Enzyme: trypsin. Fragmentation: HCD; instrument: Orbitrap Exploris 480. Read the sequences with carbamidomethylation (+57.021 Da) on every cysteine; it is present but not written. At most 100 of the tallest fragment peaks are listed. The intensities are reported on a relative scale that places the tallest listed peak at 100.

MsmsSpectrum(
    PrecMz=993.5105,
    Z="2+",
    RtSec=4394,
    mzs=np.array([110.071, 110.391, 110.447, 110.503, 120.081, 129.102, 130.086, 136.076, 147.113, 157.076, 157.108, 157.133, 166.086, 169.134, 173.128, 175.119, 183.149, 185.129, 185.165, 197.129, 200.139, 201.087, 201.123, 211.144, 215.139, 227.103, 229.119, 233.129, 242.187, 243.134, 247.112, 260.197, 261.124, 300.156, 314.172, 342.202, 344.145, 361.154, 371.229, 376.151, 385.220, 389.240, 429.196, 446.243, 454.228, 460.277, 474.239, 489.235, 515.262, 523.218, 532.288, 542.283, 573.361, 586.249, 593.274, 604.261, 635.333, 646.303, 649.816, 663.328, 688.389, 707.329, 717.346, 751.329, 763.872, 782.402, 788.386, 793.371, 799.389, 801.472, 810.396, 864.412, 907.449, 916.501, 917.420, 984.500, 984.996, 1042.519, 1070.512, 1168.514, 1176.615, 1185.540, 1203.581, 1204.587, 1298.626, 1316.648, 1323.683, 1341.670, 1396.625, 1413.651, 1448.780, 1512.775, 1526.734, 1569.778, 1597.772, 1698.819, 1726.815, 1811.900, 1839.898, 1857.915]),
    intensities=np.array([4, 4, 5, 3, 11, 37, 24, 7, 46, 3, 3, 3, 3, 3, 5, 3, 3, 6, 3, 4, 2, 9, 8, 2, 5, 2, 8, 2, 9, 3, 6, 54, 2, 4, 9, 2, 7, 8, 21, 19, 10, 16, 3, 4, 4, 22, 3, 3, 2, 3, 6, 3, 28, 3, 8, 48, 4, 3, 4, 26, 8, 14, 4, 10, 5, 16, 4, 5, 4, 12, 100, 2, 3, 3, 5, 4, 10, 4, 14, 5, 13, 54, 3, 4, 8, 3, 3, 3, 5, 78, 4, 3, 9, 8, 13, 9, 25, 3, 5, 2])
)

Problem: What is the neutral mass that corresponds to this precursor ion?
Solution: (m/z − 1.00728) × 2 = 1985.006 Da.

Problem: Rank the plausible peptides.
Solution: RVEFMFPYDLDLAELK - 99%

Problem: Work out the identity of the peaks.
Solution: F immonium (120.081), y1-H2O (129.102), y1-NH3 (130.086), Y immonium (136.076), y1 (147.113), int. LA-CO (157.133), int. LA (185.129), int. AE (201.087), int. VE-CO (201.123), int. EL-CO (215.139), int. VE (229.119), int. PY-CO (233.129), y2-H2O (242.187), int. EL (243.134), y2 (260.197), int. PY (261.124), int. DLA (300.156), int. LAE (314.172), int. LDL (342.202), int. DLD (344.145), y3-H2O (371.229), int. PYD (376.151), b3 (385.220), y3 (389.240), int. DLAE (429.196), y4 (460.277), int. PYDL (489.235), b4-NH3 (515.262), int. FPYD (523.218), b4 (532.288), y5 (573.361), b9++ (593.274), int. PYDLD (604.261), a5 (635.333), b5-NH3 (646.303), b10++ (649.816), b5 (663.328), y6 (688.389), b11++ (707.329), int. PYDLDL (717.346), b12++ (763.872), a6 (782.402), b6-NH3 (793.371), b13++ (799.389), y7 (801.472), b6 (810.396), b7 (907.449), y8 (916.501), p-H2O++ (984.500), p-NH3++ (984.996), a8 (1042.519), b8 (1070.512), b9-NH3 (1168.514), y10 (1176.615), b9 (1185.540), b10 (1298.626), y11 (1323.683), b11-NH3 (1396.625), b11 (1413.651), b12 (1526.734), a13 (1569.778), b13 (1597.772), a14 (1698.819), b14 (1726.815), y15-H2O (1811.900), b15 (1839.898)

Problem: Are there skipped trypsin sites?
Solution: The sequence shows 1: after R1.